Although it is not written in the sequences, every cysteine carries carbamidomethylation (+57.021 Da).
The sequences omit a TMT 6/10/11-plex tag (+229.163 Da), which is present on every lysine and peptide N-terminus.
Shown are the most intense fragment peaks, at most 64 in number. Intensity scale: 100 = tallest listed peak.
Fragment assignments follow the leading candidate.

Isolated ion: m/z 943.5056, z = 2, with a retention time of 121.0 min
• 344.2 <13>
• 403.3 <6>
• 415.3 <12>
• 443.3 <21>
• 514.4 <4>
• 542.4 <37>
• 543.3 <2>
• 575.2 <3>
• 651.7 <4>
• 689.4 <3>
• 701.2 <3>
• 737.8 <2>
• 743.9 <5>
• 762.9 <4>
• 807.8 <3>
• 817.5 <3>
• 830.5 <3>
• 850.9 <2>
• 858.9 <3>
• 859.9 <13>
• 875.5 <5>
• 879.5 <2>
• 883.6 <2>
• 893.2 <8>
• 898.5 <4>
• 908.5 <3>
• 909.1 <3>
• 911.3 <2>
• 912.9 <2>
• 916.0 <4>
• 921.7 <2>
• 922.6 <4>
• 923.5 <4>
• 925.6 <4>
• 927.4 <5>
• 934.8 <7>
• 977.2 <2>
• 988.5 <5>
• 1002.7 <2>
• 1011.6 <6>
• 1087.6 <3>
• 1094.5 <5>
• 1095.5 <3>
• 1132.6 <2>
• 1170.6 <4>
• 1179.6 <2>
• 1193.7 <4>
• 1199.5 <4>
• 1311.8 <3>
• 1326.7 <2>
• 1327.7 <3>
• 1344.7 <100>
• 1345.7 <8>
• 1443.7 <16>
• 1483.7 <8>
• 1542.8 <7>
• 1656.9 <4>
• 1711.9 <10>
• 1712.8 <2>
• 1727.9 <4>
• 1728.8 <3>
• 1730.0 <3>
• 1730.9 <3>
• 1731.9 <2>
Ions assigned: y3 = 403.3 | y5 = 575.2 | y6 = 689.4 | y8 = 875.5 | y9 = 988.5 | y10 = 1087.6 | y12 = 1344.7 | y13 = 1443.7 | y14 = 1542.8 | b1 = 344.2 | b2 = 443.3 | b3 = 542.4 | b6 = 898.5 | b7 = 1011.6 | b10 = 1311.8 | b12 = 1483.7 | b14 = 1711.9 | y12-H2O = 1326.7 | y12-NH3 = 1327.7 | b9-H2O = 1179.6 | a2 = 415.3 | a3 = 514.4 | b3 13C = 543.3 | y12 13C = 1345.7 | b14 13C = 1712.8
Top hit: NVVPCVLSVNGDLDR
Reliability: 0.99
Monoisotopic mass: 1884.9930 Da; Cleavages seen: 10 of 14; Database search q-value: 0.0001; Protein: DNA polymerase subunit gamma-2 (POLG2, Q9UHN1); Residues: 330-344; Order taken from the database: P4-C5, S8-V9, G11-D12, L13-D14

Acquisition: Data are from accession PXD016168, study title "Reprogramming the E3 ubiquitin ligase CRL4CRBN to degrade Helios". The sample is from Homo sapiens. The sample: run type: fraction series; strain: Jurkat; material: cells; health: T-cell acute lymphoblastic leukemia cell line; time: 4 hours; tmt channels: vehicle (DMSO) x3, ALV1 1 µM, ALV2 1 µM; fraction: 3. The enzyme used for digestion was trypsin. The mass spectrometer used was Orbitrap Fusion Lumos, with CID as the fragmentation method. Fragment tolerance: 0.5 m/z.